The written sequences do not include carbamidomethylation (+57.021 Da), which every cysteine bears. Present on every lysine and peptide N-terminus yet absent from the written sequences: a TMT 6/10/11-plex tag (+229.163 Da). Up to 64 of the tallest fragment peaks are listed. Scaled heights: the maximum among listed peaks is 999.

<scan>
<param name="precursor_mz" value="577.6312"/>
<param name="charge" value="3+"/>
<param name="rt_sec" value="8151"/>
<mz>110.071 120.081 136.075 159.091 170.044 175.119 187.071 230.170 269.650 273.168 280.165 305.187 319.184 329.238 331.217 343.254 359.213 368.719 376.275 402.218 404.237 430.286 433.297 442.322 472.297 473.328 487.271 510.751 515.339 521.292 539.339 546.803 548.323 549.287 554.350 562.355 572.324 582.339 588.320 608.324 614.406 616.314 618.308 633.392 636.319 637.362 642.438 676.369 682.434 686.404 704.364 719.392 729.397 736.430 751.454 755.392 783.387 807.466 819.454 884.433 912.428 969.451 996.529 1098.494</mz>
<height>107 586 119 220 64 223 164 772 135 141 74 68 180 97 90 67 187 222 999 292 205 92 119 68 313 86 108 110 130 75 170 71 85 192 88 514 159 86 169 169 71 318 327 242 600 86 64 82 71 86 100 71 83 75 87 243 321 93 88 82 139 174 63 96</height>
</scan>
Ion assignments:
m/z 120.081: imm. F
m/z 159.091: imm. W
m/z 187.071: int EG
m/z 230.170: tag ion
m/z 273.168: y2-NH3²⁺
m/z 376.275: y1
m/z 402.218: b2
m/z 521.292: a3
m/z 549.287: b3
m/z 562.355: y2
m/z 608.324: a4
m/z 618.308: b4-H2O
m/z 633.392: y3
m/z 636.319: b4
m/z 755.392: a5
m/z 783.387: b5
m/z 819.454: y5
m/z 884.433: a6
m/z 912.428: b6
m/z 969.451: b7
m/z 1098.494: b8
Peptide call: GDFSFEGEAWK (very high)
Modified residues: only the fixed ones; Elemental formula: C75[13C]8H117N15[15N]2O23; Precursor error: +0.0 ppm; Explained intensity: 56%; Backbone bonds with an ion: 9 of 10; Measured neutral mass: 1729.872 Da

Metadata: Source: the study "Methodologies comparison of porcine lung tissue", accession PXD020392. The sample comes from Sus scrofa domesticus. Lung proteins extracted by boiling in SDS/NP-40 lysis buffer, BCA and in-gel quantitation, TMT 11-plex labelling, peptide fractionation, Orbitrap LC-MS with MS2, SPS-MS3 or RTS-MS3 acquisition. Recorded for this sample: material: lung tissue; tmt mix: control and hydrogen sulfide inhalation lung samples; fraction: fraction 4. Enzyme: trypsin. MS/MS on Orbitrap Fusion Lumos, fragmentation by HCD.